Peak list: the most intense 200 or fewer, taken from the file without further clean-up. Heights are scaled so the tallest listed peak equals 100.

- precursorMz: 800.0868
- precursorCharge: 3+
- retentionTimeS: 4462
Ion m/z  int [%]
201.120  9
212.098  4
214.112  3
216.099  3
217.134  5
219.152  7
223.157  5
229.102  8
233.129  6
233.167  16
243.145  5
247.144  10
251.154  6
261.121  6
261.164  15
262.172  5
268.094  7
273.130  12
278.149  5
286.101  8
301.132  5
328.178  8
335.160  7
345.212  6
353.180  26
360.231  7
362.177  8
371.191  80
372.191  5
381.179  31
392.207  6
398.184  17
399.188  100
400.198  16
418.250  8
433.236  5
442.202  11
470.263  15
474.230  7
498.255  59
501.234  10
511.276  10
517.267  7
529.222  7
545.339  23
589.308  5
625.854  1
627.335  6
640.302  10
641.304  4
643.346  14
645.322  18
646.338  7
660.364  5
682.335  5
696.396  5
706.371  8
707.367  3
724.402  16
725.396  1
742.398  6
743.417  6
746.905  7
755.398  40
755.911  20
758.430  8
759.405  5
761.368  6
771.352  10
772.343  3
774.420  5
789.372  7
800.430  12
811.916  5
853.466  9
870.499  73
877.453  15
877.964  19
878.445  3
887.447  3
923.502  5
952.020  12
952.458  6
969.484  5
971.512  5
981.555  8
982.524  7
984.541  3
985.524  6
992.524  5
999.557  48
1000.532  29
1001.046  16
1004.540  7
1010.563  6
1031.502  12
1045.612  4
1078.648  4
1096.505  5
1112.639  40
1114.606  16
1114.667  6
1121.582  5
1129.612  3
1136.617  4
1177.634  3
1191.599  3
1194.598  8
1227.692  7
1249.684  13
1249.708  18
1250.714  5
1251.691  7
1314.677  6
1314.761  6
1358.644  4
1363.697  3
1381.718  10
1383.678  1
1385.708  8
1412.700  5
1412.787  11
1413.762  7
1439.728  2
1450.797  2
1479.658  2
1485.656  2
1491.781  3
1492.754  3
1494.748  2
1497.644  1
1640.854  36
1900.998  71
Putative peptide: [Gln->pyro-Glu]-QSSLVFIMPYHLEPLDRLEK
Reliability: almost certain
Lower-ranked matches: -
Elemental formula: C111H172N26O31S
Calculated monoisotopic mass: 2397.2403 Da
Share of listed intensity explained: 56%
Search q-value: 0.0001
Interpreted peaks:
ion	m/z
internal MP	229.102
internal PY-CO	233.129
internal VF	247.144
internal PY	261.121
b(3)-H2O	268.094
b(3)	286.101
a(4)	371.191
a(4) isotope	372.191
b(4)-H2O	381.179
internal PYH	398.184
b(4)	399.188
b(5)	498.255
internal MPYH	529.222
y(4)	545.339
internal PYHLE	640.302
internal PYHLE isotope	641.304
y(5)-NH3	643.346
b(6)	645.322
y(5)	660.364
internal PLDRLE	724.402
y(12)-NH3^2	746.905
y(12)^2	755.398
y(13)-H2O^2	811.916
y(7)-NH3	853.466
y(7)	870.499
y(14)^2	877.453
b(9)-NH3	969.484
y(8)-NH3	982.524
y(8)	999.557
y(16)^2	1000.532
y(9)	1112.639
y(10)	1249.684
b(12)-H2O	1381.718
y(12)-H2O	1491.781
y(12)-NH3	1492.754
y(13)	1640.854
y(15)	1900.998

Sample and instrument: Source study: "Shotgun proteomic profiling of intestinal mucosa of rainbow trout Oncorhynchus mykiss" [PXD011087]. The sample was prepared from Oncorhynchus mykiss. Conditions of this sample: material: posterior intestinal mucosa; treatment: mock exposure (sterile tryptic soya broth); time: 3 days post exposure; extract: FASP tryptic digest. The peptides come from proteins digested with trypsin. MS instrument: TripleTOF 5600.